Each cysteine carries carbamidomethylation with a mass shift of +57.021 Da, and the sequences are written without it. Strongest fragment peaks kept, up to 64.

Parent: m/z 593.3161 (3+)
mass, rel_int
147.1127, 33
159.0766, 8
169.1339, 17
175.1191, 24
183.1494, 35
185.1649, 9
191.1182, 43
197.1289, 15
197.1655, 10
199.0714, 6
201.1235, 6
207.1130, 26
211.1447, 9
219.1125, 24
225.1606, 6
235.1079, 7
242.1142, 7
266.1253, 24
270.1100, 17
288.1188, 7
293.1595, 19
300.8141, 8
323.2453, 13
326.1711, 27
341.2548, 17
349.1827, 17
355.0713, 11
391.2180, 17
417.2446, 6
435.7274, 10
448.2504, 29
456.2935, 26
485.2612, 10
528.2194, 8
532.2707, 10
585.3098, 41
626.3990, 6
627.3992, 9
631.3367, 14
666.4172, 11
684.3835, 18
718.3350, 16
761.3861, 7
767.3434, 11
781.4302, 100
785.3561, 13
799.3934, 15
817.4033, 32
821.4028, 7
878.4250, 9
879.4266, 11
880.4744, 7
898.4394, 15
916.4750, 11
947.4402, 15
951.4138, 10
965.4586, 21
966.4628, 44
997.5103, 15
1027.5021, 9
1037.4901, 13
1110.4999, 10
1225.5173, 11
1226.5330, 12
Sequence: AGHFDKEIVPVHVSSR
Probability: 99%
PTMs: none
Elemental formula: C79H124N24O23
Calculated mass: 1776.9271 Da
Precursor error: -0.4 ppm
Intensity explained: 33%
Cleavages seen: 10 of 15
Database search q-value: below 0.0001
Peak identities:
| m/z | ion |
|---|---|
| 175.1191 | y1 |
| 266.1253 | b3 |
| 293.1595 | y5++ |
| 349.1827 | y3 |
| 391.2180 | y7++ |
| 448.2504 | y4 |
| 528.2194 | b5 |
| 585.3098 | y5 |
| 684.3835 | y6 |
| 767.3434 | b7-H2O |
| 781.4302 | y7 |
| 785.3561 | b7 |
| 898.4394 | b8 |
| 997.5103 | b9 |

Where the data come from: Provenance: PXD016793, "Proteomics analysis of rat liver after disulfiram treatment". The sample analysed here came from Rattus norvegicus. Sample conditions: strain: Sprague-Dawley; material: liver; treatment: disulfiram; dose: 100 mg/kg body weight; medium: standard diet; time: 12 weeks. The proteins were cleaved with trypsin. Instrument: Q Exactive; fragmentation: HCD.